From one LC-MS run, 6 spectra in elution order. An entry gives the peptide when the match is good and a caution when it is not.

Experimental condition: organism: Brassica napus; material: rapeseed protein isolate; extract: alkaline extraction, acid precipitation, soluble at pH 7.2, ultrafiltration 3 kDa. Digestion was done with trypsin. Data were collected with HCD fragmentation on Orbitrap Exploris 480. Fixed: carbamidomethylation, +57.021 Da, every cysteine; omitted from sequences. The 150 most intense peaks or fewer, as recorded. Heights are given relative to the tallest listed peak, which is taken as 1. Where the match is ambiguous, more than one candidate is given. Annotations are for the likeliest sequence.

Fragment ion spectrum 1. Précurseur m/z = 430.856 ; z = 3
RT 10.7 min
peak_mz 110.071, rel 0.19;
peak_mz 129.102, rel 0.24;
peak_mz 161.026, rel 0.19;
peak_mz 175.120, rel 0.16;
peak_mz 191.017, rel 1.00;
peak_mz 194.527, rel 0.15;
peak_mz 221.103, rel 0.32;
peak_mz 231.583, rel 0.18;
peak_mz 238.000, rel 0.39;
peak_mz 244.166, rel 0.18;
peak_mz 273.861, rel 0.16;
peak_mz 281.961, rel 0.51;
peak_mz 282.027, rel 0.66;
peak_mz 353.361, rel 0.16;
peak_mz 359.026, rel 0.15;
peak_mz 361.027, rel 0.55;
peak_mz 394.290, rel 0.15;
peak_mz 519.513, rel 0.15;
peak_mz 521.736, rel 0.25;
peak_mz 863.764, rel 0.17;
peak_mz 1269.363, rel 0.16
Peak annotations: none made
Possible identities: not identified

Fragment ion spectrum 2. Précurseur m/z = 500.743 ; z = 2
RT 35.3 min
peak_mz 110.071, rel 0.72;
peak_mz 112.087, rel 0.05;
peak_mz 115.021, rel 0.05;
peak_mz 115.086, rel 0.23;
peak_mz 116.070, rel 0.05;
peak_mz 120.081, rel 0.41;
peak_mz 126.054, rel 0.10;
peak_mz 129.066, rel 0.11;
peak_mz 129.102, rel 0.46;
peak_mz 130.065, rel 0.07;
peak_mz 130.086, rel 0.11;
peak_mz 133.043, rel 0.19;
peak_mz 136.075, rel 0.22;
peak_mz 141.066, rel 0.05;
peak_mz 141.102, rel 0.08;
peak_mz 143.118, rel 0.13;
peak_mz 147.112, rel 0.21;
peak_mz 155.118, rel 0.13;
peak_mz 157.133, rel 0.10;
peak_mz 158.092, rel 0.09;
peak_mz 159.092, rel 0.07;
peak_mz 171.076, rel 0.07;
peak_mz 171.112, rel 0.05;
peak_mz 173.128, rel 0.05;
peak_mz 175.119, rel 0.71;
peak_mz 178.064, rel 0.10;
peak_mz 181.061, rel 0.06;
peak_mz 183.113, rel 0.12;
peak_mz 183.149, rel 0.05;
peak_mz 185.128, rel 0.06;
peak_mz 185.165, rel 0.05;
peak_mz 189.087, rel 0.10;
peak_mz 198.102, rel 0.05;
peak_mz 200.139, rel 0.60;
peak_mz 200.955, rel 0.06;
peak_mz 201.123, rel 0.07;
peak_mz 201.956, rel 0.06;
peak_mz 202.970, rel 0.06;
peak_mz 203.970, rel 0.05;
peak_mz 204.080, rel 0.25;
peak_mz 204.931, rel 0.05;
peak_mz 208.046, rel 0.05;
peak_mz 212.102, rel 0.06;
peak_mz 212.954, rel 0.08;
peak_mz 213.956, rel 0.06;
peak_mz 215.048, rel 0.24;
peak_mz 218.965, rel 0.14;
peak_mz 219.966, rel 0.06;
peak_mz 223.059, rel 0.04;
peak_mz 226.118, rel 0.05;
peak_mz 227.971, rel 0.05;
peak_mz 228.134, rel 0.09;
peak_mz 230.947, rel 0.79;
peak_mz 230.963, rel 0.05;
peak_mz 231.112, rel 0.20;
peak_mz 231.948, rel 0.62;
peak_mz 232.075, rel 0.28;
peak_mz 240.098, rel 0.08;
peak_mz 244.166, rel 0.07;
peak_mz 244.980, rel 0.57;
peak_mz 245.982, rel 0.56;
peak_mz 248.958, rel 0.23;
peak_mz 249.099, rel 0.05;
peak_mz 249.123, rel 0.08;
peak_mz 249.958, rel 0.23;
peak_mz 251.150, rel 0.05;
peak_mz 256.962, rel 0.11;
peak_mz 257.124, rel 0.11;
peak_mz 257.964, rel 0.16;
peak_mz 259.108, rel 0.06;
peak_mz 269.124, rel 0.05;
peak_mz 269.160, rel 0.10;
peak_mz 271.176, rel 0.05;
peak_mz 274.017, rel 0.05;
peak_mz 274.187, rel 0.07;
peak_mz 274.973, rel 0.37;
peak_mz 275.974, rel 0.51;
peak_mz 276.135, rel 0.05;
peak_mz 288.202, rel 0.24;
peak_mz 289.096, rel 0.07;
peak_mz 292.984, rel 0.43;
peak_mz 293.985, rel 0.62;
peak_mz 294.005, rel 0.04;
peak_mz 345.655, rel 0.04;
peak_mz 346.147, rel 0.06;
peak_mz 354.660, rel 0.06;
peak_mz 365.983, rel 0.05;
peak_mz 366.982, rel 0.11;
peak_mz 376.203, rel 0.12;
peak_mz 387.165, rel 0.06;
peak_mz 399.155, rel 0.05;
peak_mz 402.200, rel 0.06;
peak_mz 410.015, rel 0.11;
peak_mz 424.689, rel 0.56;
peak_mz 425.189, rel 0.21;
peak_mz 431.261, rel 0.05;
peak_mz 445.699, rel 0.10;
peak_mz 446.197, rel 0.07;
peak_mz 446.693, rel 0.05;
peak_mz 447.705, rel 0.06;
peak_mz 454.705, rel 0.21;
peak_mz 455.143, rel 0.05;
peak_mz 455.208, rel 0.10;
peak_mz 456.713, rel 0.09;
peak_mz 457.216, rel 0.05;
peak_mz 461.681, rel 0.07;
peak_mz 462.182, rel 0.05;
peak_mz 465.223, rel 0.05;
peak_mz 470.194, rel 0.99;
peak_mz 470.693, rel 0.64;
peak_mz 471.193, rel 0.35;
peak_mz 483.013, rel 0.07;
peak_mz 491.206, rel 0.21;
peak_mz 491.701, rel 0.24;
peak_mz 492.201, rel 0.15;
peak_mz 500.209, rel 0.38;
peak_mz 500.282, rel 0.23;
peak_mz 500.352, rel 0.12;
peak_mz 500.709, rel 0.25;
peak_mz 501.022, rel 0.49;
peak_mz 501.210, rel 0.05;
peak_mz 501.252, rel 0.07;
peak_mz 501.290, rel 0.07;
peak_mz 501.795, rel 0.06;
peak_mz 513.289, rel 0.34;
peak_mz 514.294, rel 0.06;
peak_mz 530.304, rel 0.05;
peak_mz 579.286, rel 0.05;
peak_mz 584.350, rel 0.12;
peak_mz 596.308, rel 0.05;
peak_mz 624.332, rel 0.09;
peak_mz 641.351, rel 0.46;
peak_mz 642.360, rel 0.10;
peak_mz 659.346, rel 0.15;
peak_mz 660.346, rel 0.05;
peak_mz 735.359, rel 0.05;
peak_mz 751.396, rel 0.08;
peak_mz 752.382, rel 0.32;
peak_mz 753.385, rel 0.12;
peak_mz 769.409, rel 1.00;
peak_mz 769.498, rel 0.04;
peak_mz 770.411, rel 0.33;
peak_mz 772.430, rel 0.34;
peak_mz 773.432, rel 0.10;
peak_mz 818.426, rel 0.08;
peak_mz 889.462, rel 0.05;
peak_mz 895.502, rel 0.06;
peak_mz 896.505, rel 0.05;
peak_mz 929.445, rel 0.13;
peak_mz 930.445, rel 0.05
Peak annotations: none made
Possible identities: unassigned

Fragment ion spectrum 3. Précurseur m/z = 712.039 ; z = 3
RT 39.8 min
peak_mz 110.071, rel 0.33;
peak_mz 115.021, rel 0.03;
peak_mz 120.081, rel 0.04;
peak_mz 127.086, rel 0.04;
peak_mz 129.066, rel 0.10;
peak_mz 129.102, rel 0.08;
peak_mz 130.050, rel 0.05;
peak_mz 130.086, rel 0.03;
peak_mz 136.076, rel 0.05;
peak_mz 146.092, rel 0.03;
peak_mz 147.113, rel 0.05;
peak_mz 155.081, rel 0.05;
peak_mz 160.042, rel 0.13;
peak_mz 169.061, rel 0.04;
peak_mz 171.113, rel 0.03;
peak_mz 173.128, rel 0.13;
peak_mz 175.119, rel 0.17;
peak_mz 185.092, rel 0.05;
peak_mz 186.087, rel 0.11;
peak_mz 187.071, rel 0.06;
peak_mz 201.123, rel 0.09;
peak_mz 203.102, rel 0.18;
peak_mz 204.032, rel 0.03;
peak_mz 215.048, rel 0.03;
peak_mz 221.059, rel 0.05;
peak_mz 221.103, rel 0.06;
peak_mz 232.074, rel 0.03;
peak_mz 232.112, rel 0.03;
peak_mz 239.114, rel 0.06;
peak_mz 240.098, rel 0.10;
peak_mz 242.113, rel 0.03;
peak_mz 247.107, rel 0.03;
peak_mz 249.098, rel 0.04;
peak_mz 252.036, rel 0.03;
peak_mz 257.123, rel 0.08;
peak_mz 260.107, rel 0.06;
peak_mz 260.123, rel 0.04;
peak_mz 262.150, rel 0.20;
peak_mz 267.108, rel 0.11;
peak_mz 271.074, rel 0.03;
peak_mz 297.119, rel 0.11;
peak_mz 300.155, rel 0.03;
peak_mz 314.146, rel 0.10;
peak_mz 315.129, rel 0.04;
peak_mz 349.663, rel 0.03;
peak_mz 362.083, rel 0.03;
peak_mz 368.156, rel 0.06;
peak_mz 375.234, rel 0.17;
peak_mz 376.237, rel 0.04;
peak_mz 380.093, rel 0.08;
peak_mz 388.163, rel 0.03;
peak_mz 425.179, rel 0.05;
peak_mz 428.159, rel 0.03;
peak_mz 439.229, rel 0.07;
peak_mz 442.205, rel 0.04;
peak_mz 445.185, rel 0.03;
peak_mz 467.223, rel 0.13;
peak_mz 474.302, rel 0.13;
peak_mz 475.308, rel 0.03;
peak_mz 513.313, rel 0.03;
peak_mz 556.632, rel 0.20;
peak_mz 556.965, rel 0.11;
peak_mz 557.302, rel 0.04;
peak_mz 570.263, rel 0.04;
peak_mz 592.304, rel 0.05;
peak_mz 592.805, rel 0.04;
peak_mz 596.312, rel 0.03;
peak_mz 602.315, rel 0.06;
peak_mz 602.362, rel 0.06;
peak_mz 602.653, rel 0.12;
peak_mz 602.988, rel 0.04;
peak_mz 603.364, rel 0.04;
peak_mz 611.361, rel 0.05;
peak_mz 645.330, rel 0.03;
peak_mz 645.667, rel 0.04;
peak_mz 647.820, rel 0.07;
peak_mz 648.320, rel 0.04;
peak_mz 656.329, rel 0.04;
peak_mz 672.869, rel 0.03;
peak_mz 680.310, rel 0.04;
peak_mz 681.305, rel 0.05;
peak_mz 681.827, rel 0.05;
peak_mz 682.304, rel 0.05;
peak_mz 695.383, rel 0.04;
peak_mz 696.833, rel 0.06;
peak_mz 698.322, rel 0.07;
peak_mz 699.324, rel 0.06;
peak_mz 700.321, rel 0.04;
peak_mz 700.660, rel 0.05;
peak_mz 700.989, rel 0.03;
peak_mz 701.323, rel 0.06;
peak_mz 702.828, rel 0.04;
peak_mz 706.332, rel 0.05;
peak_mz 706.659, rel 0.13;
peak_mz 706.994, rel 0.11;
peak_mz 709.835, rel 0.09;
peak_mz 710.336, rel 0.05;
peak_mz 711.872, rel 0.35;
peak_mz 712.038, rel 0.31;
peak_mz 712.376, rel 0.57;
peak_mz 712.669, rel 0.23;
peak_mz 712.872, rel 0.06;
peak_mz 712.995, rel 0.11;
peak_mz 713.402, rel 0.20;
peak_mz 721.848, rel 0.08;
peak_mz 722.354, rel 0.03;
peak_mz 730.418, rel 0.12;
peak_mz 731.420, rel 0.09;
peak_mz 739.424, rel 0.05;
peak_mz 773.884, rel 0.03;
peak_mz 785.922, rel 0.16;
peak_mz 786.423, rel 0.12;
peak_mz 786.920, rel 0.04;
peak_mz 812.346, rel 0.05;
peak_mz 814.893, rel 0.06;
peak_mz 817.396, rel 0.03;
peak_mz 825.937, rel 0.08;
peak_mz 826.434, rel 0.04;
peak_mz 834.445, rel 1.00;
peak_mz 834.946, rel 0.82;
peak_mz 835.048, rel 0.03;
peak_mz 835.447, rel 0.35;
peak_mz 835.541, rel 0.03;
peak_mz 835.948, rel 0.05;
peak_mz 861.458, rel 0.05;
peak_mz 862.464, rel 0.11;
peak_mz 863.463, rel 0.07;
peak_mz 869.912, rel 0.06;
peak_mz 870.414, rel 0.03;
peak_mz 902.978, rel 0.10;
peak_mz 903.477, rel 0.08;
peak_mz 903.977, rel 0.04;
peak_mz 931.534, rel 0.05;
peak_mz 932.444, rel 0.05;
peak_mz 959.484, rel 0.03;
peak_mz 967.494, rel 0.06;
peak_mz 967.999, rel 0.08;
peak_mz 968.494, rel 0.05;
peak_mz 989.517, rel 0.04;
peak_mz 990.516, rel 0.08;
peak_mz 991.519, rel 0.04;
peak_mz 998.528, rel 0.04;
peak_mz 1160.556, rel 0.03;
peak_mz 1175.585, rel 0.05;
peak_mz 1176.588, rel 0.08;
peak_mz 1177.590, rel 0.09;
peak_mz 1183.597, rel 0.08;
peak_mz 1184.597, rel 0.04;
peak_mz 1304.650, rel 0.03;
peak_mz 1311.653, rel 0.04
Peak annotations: none made
Possible identities: unassigned

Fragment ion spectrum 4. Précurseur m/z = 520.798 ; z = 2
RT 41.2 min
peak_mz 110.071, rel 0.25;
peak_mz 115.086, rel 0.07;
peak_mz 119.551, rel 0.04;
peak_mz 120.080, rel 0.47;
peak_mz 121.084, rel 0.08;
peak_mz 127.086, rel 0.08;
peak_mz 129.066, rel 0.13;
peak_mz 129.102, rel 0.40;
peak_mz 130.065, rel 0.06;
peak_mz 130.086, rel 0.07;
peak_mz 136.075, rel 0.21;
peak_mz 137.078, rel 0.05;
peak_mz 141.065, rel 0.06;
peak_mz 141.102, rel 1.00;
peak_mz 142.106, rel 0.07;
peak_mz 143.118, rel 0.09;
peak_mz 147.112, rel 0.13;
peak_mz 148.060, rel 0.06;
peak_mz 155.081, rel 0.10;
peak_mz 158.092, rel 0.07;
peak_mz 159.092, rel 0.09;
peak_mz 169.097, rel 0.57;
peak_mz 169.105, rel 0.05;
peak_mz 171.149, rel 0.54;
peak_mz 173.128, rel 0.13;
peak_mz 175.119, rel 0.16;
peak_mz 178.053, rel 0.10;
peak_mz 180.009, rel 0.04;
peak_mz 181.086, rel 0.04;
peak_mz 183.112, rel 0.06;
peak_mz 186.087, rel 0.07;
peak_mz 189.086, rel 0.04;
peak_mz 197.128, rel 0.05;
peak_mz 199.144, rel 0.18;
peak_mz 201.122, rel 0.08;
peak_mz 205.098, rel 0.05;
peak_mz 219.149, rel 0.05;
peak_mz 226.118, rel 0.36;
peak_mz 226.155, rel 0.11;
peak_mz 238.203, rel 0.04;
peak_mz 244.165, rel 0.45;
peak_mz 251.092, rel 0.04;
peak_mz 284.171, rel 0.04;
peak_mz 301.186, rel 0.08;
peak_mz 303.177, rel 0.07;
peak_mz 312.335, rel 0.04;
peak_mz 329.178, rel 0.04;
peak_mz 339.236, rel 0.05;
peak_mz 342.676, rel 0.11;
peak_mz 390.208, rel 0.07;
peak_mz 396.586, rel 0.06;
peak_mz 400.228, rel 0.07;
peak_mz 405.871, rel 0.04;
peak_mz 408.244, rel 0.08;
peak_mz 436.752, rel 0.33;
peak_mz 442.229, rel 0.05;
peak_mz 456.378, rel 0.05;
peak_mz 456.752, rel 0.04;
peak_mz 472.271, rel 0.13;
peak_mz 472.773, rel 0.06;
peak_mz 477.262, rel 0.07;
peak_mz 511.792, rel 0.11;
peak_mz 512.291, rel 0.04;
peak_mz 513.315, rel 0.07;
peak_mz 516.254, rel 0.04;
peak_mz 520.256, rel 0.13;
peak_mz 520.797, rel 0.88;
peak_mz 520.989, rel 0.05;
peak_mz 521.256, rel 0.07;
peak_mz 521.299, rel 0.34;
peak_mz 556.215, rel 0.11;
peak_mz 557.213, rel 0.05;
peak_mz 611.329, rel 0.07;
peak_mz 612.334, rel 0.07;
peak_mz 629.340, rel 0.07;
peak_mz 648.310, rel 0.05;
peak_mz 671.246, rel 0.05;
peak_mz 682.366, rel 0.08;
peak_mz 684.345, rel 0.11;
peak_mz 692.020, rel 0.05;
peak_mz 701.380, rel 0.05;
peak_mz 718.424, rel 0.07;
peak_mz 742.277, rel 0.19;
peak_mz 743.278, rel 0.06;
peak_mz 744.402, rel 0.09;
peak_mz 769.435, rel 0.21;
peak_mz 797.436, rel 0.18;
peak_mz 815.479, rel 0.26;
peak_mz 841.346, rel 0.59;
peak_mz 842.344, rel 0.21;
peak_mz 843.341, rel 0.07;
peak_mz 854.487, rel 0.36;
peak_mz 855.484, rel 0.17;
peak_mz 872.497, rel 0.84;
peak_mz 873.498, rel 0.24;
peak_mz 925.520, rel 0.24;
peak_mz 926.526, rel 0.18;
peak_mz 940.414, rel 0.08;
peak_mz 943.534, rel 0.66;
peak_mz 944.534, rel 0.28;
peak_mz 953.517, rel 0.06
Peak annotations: none made
Possible identities: none found

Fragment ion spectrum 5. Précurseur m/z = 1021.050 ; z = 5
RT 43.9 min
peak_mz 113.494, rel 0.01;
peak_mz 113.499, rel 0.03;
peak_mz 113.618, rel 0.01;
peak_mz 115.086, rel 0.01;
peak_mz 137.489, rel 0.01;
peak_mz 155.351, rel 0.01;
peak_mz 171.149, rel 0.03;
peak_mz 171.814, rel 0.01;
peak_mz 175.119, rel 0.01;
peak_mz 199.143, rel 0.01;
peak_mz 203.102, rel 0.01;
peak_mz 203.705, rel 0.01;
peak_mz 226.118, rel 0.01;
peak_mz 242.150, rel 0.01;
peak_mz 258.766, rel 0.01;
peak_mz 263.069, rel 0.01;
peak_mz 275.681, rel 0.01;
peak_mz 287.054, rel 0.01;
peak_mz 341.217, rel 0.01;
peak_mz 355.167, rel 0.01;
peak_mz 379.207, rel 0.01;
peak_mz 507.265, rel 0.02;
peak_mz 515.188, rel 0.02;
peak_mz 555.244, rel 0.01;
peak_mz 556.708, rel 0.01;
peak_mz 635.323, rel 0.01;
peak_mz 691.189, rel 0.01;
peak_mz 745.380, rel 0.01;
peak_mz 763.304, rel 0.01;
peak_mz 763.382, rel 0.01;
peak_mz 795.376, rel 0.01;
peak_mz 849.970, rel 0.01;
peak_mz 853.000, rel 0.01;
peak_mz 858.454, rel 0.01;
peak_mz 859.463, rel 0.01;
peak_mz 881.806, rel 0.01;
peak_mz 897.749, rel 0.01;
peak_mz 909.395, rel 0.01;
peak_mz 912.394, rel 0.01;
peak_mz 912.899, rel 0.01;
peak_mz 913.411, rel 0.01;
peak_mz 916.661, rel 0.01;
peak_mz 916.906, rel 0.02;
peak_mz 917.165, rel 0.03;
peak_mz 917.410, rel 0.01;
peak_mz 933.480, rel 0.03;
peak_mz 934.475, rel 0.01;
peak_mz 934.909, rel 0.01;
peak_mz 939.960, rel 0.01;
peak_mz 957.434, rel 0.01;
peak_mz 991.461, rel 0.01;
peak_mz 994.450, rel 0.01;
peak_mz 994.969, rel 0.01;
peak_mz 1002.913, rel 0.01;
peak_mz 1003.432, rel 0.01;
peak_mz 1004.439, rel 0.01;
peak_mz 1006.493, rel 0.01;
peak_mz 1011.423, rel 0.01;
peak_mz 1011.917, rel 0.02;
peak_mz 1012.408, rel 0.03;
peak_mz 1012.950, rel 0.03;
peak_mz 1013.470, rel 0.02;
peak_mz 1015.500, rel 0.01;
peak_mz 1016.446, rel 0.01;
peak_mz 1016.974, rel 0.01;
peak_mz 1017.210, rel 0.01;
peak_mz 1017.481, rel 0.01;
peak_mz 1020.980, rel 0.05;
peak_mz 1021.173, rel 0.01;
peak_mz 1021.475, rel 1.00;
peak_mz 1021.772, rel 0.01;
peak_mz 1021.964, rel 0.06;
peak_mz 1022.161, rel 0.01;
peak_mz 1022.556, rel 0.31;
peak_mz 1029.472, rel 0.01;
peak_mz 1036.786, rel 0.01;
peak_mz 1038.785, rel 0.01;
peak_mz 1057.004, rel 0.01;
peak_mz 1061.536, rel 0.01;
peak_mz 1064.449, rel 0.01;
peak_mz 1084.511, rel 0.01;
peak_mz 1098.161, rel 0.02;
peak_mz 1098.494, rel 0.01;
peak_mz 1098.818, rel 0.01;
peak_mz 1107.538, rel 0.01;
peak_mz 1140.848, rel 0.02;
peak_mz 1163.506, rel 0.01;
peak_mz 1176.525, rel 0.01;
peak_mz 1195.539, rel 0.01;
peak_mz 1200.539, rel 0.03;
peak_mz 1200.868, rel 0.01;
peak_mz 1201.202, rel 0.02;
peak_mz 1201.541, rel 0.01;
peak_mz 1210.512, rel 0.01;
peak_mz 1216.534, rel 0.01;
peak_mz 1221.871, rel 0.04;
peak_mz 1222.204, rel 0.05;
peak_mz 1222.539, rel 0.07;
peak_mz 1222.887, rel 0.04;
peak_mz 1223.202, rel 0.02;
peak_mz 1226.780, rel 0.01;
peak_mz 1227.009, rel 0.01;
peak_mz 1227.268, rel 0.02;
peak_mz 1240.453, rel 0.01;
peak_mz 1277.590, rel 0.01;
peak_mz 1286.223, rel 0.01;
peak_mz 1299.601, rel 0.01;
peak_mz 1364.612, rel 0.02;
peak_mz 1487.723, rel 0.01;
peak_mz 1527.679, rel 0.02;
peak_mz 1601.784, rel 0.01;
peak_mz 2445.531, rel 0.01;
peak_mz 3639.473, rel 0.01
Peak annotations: none made
Possible identities: unassigned

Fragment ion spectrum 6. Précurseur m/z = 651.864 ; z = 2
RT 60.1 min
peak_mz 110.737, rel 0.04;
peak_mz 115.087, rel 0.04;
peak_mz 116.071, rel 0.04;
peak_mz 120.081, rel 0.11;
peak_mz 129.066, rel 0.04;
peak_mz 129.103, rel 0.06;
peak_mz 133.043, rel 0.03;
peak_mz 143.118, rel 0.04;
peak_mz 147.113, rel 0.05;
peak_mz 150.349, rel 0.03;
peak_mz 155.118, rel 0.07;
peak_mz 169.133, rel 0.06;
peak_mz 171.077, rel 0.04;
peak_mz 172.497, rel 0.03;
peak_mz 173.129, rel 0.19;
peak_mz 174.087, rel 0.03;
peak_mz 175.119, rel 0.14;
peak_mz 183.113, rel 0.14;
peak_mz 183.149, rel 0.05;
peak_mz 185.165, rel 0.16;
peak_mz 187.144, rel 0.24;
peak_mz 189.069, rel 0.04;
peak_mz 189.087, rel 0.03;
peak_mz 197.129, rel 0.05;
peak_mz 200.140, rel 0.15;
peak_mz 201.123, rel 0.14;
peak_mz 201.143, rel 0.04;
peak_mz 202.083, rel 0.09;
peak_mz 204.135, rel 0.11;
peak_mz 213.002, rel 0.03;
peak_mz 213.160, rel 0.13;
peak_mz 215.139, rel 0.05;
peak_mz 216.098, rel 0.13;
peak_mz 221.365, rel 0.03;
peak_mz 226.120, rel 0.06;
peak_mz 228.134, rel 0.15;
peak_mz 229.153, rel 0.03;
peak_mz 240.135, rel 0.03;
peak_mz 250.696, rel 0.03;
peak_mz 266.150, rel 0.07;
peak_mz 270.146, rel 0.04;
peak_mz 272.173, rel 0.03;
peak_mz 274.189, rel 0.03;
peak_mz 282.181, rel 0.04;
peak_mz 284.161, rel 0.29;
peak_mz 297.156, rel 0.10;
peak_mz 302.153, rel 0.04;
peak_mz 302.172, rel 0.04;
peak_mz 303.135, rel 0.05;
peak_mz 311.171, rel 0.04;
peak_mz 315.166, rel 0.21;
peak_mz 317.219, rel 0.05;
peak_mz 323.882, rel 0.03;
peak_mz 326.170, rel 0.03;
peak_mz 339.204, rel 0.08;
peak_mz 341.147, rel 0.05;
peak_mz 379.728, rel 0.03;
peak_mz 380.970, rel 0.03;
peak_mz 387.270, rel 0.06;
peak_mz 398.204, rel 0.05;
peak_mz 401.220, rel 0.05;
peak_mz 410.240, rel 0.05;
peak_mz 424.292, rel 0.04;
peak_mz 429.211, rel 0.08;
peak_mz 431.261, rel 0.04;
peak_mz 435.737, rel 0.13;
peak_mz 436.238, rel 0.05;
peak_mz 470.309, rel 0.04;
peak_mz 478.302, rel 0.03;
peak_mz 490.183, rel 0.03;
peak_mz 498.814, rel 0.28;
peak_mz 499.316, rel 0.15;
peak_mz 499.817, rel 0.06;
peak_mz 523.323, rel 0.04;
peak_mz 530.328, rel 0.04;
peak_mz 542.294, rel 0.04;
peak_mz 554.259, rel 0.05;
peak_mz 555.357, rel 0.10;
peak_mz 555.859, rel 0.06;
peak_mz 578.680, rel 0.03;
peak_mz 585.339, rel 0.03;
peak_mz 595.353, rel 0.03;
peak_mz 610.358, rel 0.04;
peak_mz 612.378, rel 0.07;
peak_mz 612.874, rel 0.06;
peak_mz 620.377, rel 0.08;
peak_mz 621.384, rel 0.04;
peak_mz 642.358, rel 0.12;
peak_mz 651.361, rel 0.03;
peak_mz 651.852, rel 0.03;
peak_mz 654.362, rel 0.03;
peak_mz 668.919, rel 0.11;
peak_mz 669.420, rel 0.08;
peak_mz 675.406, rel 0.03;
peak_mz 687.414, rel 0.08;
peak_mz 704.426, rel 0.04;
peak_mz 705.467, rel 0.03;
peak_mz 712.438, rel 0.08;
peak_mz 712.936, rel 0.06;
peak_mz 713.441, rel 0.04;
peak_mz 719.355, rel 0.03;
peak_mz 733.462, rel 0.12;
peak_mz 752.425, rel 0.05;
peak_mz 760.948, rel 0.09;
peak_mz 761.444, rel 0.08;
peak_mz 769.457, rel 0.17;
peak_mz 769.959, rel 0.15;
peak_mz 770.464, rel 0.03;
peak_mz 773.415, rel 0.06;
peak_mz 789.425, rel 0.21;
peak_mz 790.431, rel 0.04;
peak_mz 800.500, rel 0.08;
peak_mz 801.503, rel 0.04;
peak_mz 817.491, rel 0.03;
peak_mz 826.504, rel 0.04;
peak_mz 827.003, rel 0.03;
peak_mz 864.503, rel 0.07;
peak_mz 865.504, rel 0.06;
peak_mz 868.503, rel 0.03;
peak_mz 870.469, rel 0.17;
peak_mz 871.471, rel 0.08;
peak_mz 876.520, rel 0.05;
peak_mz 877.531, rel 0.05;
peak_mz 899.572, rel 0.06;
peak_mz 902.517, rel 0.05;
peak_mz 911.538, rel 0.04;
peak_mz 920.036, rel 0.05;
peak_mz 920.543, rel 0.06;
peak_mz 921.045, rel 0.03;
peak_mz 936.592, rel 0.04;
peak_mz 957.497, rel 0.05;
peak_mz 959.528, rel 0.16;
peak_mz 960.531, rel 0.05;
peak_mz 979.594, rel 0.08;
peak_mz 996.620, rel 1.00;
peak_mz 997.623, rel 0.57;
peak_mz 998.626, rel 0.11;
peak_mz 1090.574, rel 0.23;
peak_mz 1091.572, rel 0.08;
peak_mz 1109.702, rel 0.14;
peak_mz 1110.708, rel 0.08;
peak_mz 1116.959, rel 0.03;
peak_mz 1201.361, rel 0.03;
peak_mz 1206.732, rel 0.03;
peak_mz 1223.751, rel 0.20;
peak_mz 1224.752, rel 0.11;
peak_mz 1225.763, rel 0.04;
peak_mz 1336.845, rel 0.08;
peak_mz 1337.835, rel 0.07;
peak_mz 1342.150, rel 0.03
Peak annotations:
175.119,y1
272.173,y2
470.309,y4
585.339,y5
642.358,y6
789.425,y7
902.517,y8
959.528,y9
1090.574,y10
213.160,b2
401.220,b4
185.165,a2
120.081,F immonium
790.431,y7 M+1
960.531,y9 M+1
1091.572,y10 M+1
Possible identities:
1) IVMGLFGDVVPR [99%]
Mods: none | Calculated mass: 1301.7166 Da | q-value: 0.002 | Residues the ladder does not order: I1-V2